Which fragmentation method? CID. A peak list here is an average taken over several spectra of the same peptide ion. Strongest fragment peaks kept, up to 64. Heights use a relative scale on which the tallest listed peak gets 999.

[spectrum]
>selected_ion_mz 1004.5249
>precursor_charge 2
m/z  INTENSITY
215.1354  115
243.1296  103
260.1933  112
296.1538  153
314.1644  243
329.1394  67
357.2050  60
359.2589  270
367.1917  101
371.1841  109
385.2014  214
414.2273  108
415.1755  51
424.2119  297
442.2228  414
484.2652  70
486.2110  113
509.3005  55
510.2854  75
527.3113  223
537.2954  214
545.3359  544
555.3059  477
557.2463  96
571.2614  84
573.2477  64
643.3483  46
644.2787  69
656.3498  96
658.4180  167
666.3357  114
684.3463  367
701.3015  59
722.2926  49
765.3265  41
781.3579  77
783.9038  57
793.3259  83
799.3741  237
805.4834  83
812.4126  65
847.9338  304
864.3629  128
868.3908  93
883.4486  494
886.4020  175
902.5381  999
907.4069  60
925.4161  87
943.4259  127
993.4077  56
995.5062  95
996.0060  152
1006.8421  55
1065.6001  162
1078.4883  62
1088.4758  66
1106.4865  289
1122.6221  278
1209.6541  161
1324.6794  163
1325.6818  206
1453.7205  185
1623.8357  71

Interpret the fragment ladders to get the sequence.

Precursor m/z 1004.5249 at 2+ works out to 2007.035 Da neutral mass.

y ladder (C-terminus first), start = water + proton (19.018):
y2 260.1933: +241.1755 = a gap that may be K + L/I (this step gives no order)
y3 359.2589: +99.0656 = V
y4 545.3359: +186.0770 = W
y5 658.4180: +113.0821 = L/I
y6 805.4834: +147.0654 = F
y7 902.5381: +97.0547 = P
y8 1065.6001: +163.0620 = Y
y9 1122.6221: +57.0220 = G
y10 1209.6541: +87.0320 = S
y11 1324.6794: +115.0253 = D
y12 1453.7205: +129.0411 = E
y14 1623.8357: +170.1152 = a gap that may be A + V, or G + L/I (this step gives no order)
Between the last y ion and the whole peptide (MH+): 384.21 = an open gap

b ladder (N-terminus first), start = proton (1.007):
b2 243.1296: +242.1223 = a gap that may be E + L/I, or K + N (this step gives no order)
b3 314.1644: +71.0348 = A
b4 385.2014: +71.0370 = A
b5 442.2228: +57.0214 = G
b6 555.3059: +113.0831 = L/I
b7 684.3463: +129.0404 = E
b8 799.3741: +115.0278 = D
b9 886.4020: +87.0279 = S
b10 943.4259: +57.0239 = G
b11 1106.4865: +163.0606 = Y

These singly charged ions give only part of the sequence: [242.1223 Da]AAGLEDSGYPFLWV[241.1755 Da]. L is written for L/I.

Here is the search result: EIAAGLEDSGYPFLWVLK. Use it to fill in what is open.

242.1223 Da is EI, whose residues add up to 242.127.
241.1755 Da is LK, whose residues add up to 241.179.
Total: 2007.035 Da calculated, 2007.035 Da from the precursor.

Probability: 99%
Assigned peaks: 215.1354 a2; 243.1296 b2; 260.1933 y2; 296.1538 b3-H2O; 314.1644 b3; 357.2050 a4; 359.2589 y3; 367.1917 b4-H2O; 371.1841 AGLE internal; 385.2014 b4; 414.2273 a5; 415.1755 GLED internal; 424.2119 b5-H2O; 442.2228 b5; 527.3113 a6; 537.2954 b6-H2O; 545.3359 y4; 555.3059 b6; 643.3483 PFLWV internal; 656.3498 a7; 658.4180 y5; 666.3357 b7-H2O; 684.3463 b7; 781.3579 b8-H2O; 783.9038 y13^2; 799.3741 b8; 805.4834 y6; 812.4126 y14^2; 847.9338 y15^2; 868.3908 b9-H2O; 883.4486 y16^2; 886.4020 b9; 902.5381 y7; 925.4161 b10-H2O; 943.4259 b10; 995.5062 precursor-H2O^2; 996.0060 precursor-NH3^2; 1065.6001 y8; 1078.4883 a11; 1088.4758 b11-H2O; 1106.4865 b11; 1122.6221 y9; 1209.6541 y10; 1324.6794 y11; 1325.6818 y11 M+1; 1453.7205 y12; 1623.8357 y14